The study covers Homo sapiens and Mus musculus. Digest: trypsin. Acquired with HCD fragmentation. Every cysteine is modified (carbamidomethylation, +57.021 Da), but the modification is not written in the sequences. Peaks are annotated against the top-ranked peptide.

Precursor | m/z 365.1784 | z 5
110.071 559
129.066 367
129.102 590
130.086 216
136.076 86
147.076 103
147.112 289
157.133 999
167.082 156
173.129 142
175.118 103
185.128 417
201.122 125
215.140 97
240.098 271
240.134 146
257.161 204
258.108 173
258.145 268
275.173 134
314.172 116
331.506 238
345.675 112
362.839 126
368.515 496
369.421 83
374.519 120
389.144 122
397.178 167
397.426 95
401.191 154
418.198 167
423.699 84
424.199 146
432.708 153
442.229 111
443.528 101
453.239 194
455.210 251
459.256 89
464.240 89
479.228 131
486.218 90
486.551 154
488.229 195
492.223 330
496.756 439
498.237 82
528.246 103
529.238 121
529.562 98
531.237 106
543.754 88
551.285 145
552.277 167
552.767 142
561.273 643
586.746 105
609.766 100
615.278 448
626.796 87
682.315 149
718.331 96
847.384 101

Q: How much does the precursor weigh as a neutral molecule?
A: 1820.856 Da, from (m/z − 1.00728) × 5.

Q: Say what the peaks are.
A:
a2+	157.133
y9++	561.273
y1-H2O+	129.102
immonium H	110.071
y8++	496.756
b2+	185.128
y1+	147.112
internal EQ-H2O	240.098
y2-NH3+	258.145
y8+++	331.506
y1-NH3+	130.086
y2-H2O+	257.161
y7++	453.239
internal EQ	258.108
y10+++	418.198
b5-H2O+	552.277
y11-NH3++	682.315
y9-NH3++	552.767
y2+	275.173
y9+++	374.519
b3+	314.172
b4+	442.229
y10++	626.796

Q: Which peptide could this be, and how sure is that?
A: ALEQQMESHREAHQK 99%

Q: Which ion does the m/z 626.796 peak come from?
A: mz=626.796; ion=y10++; description=the last 10 residues (MESHREAHQK), charge 2+